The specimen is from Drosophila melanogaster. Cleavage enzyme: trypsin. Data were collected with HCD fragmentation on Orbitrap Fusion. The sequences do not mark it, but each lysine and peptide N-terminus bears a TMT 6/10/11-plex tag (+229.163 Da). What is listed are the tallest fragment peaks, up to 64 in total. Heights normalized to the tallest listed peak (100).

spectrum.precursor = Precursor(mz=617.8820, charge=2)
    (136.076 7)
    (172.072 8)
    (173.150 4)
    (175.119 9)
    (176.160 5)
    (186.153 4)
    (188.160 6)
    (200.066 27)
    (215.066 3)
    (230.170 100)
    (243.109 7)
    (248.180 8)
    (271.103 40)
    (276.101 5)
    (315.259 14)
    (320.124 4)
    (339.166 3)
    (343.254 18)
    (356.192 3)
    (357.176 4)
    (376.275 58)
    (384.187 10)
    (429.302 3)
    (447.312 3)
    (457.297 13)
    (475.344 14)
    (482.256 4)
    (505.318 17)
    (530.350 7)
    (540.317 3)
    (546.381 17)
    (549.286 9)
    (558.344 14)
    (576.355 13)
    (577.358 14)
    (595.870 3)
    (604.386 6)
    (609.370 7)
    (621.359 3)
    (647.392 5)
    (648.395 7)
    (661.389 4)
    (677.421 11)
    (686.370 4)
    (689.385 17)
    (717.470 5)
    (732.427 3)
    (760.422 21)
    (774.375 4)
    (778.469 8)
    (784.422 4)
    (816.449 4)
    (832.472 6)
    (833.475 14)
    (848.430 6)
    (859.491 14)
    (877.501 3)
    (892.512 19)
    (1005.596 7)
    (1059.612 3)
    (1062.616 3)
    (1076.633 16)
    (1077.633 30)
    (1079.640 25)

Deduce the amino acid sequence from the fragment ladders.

Precursor record: m/z 617.8820 | charge 2+ | neutral mass 1233.749 Da.

y series, C-terminal end first, starting from the mass of water plus a proton (19.018):
y1 376.275: +357.257 = K(+229.16)
y2 475.344: +99.069 = V
y3 546.381: +71.037 = A
y4 677.421: +131.040 = M
y5 778.469: +101.048 = T
y6 892.512: +114.043 = N
Interval from the last y ion to the full peptide (MH+): 342.24 = L/I with the terminal +229.16

The b ladder begins at 1.007 (a proton) and is read from the N-terminus:
b1 343.254: +342.247 = L/I with the terminal +229.16
b2 457.297: +114.043 = N
b3 558.344: +101.047 = T
b4 689.385: +131.041 = M
b5 760.422: +71.037 = A
b6 859.491: +99.069 = V
Delta (MH+ - H2O - last b): 357.26 = K(+229.16)

The assignment is LNTMAVK, and calculation gives its mass as 1233.752 Da. The mass differences alone cannot distinguish L from I.

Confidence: 0.99
Peak identities: 230.17 -> tag ion, 315.26 -> a1, 343.25 -> b1, 376.28 -> y1, 429.30 -> a2, 457.30 -> b2, 475.34 -> y2, 530.35 -> a3, 546.38 -> y3, 558.34 -> b3, 609.37 -> parent-NH3^2, 661.39 -> a4, 677.42 -> y4, 689.39 -> b4, 732.43 -> a5, 760.42 -> b5, 778.47 -> y5, 859.49 -> b6, 892.51 -> y6